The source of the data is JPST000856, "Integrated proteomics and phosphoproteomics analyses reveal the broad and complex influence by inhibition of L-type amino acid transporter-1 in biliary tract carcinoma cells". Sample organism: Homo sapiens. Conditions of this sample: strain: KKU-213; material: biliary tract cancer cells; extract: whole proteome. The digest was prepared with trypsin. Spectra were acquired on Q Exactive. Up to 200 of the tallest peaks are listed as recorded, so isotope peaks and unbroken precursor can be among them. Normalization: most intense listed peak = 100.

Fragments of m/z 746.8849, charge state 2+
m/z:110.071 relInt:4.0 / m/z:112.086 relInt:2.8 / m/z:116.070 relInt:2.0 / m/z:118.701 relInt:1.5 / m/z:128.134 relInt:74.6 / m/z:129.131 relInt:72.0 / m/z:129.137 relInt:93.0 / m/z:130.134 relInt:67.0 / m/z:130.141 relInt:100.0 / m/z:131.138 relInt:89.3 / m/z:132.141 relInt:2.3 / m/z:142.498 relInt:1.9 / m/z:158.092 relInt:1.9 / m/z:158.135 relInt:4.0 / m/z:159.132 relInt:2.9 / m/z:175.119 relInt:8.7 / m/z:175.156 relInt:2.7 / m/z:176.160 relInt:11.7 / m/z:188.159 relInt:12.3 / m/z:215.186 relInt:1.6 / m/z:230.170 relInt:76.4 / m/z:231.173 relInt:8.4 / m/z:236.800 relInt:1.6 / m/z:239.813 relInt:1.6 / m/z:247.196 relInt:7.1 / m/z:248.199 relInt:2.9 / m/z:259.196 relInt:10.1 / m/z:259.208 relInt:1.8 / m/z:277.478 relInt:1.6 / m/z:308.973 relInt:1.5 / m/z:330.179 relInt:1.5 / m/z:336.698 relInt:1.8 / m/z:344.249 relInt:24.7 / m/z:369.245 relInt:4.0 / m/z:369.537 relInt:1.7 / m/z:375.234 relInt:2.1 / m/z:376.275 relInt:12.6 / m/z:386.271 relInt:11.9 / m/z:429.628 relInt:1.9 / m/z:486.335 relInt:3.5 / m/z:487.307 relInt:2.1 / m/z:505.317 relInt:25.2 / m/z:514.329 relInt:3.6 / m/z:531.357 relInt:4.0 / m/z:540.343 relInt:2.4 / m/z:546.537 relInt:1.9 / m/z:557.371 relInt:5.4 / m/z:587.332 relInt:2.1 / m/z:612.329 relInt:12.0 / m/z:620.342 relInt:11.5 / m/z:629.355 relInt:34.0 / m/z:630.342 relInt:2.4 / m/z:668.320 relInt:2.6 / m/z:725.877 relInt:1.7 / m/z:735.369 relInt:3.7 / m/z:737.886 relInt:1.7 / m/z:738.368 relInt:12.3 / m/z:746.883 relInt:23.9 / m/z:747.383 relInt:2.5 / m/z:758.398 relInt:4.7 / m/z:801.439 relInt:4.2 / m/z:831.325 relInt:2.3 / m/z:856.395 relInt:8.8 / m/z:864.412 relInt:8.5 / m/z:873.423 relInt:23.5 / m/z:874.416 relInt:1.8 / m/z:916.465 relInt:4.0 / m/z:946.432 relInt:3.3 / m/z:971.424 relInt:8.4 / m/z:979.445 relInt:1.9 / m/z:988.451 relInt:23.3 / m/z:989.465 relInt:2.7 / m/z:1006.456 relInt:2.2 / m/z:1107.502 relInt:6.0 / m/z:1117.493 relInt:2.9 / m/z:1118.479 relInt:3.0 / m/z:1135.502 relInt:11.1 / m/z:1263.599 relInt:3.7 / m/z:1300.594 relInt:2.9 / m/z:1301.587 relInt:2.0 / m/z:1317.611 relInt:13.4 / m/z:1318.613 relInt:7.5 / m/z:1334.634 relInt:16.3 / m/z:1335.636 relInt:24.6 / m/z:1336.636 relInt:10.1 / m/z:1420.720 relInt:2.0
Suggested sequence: [TMT6plex]-RGADEDDEK[TMT6plex] (high)
Mods: a TMT 6/10/11-plex tag on the N-terminus and a TMT 6/10/11-plex tag on K9 | Calculated mass: 1491.7571 Da | Bond coverage: 7 of 8 | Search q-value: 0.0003 | Species: Homo sapiens
Peaks accounted for: y1 at 376.275 | y2 at 505.317 | y3 at 620.342 | y4 at 735.369 | y5 at 864.412 | y6 at 979.445 | y8 at 1107.502 | b1 at 386.271 | b3 at 514.329 | b4 at 629.355 | b5 at 758.398 | b6 at 873.423 | b7 at 988.451 | b8 at 1117.493 | y2-18 at 487.307 | b4-17 at 612.329 | b6-17 at 856.395 | b7-17 at 971.424 | a3 at 486.335 | prec-17(2+) at 738.368 | prec(2+) at 746.883 | imm(R-17) at 112.086 | intact tag at 230.170 | tag reporter at 128.134 | tag reporter at 129.131 | tag reporter at 129.137 | tag reporter at 130.134 | tag reporter at 130.141 | tag reporter at 131.138 | tag reporter iso1 at 132.141 | intact tag iso1 at 231.173 | prec(2+) iso1 at 747.383